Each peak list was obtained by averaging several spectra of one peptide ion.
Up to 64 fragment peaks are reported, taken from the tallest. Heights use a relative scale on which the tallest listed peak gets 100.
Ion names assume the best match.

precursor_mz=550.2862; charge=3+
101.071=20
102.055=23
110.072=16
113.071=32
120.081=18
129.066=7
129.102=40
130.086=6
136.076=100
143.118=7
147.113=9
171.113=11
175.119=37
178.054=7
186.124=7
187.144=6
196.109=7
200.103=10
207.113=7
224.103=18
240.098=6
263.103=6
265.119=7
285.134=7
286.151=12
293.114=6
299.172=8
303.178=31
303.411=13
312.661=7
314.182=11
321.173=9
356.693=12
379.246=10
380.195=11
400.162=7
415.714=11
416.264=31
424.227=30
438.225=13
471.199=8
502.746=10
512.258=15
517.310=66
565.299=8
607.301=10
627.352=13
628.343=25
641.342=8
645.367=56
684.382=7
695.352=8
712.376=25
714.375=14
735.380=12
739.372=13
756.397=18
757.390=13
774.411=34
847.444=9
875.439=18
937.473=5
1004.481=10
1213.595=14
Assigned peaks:
175.119,y1+
303.178,y2+
416.264,y3+
517.310,y4+
645.367,y5+
774.411,y6+
937.473,y7+
379.246,b3+
641.342,b5+
321.173,b5++
712.376,b6+
356.693,b6++
875.439,b7+
438.225,b7++
1004.481,b8+
502.746,b8++
286.151,y2-NH3+
627.352,y5-H2O+
628.343,y5-NH3+
314.182,y5-H2O++
756.397,y6-H2O+
757.390,y6-NH3+
312.661,b5-NH3++
695.352,b6-NH3+
684.382,a6+
847.444,a7+
263.103,int. FD
265.119,int. YE-CO
285.134,int. HF
293.114,int. YE
400.162,int. HFD
471.199,int. HFDA
101.071,immonium Q
102.055,immonium E
110.072,immonium H
120.081,immonium F
136.076,immonium Y
Proposed peptide: KIHFDAYEQTIQR
Certainty: very high
Could also be: none found
Mods: none; Theoretical neutral mass: 1647.8369 Da; Intensity explained: 68%; Bonds covered: 9 of 12

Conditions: The biological source of the sample is Escherichia coli. Fragmentation by HCD.